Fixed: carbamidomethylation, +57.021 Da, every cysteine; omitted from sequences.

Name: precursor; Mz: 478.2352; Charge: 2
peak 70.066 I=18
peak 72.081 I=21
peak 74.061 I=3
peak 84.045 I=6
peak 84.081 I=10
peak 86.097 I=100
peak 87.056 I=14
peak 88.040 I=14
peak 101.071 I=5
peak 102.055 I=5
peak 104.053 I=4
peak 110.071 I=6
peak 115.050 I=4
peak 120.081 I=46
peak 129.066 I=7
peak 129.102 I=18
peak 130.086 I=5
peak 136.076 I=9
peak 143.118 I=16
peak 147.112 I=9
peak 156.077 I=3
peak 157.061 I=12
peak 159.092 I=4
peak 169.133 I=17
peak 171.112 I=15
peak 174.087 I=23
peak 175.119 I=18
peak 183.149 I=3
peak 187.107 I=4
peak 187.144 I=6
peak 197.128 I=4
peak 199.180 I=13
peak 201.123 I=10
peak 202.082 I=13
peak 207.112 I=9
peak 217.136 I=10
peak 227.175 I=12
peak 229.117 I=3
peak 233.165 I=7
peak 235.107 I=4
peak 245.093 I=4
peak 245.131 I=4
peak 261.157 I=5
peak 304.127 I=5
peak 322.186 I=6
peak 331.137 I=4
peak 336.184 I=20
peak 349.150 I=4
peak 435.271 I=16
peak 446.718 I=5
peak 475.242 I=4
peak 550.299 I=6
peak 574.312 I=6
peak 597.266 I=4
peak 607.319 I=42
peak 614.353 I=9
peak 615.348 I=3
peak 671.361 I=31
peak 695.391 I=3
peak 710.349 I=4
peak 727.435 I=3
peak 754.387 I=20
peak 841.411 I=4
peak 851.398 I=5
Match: NSFGDLFR, probability 99%
Modifications: none | Chemical formula: C43H62N12O13 | Calculated monoisotopic mass: 954.4559 Da | Bonds covered: 7 of 7 | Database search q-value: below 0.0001
Marked peaks:
86.097	Imm-L/I
120.081	Imm-F
607.319	y5
174.087	a2
754.387	y6
175.119	y1
435.271	y3
87.056	a1
88.040	Imm-D
202.082	b2
201.123	DL-CO internal
207.112	SF-CO internal
233.165	LF-CO internal
550.299	y4
322.186	y2
261.157	LF internal
349.150	b3
331.137	b3-H2O
841.411	y7
235.107	SF internal
229.117	DL internal

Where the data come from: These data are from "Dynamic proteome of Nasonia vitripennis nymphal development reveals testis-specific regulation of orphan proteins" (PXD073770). Source organism: Nasonia vitripennis. The protein sample was treated with trypsin for digestion. MS instrument: Q Exactive HF.